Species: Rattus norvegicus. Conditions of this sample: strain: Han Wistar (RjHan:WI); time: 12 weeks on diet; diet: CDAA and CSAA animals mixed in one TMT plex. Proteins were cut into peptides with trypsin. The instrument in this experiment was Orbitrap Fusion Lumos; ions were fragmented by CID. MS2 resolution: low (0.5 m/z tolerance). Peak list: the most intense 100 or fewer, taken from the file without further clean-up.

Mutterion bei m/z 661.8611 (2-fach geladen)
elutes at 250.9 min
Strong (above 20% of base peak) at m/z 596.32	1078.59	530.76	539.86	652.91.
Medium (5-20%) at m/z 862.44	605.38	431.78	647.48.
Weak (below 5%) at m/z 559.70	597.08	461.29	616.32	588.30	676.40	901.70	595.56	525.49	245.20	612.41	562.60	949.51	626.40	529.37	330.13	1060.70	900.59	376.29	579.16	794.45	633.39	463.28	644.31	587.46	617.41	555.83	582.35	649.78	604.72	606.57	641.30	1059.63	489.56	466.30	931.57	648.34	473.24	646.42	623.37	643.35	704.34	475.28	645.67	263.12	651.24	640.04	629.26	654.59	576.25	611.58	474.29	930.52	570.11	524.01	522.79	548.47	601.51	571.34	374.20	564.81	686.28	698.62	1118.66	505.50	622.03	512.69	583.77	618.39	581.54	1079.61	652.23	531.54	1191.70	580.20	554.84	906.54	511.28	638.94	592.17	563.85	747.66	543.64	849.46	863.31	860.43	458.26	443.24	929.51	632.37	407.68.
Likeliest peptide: (tmt)-EVAFWSELL (prob. 99%)
Molecular formula: C61[13C]4H96N11[15N]O17; Mass error: -3.4 ppm; Protein match: Carboxylesterase 1E (Ces1e, Q63108); Residues: 541-549; Specificity: one end was not made by the enzyme
Peak assignments: 1078.59 b7+; 652.91 prec-H2O++; 862.44 b5+; 647.48 y5+; 461.29 y4+; 676.40 b4+; 245.20 y2+; 949.51 b6+; 529.37 b3+; 648.34 y5+ 13C; 1079.61 b7+ 13C; 863.31 b5+ 13C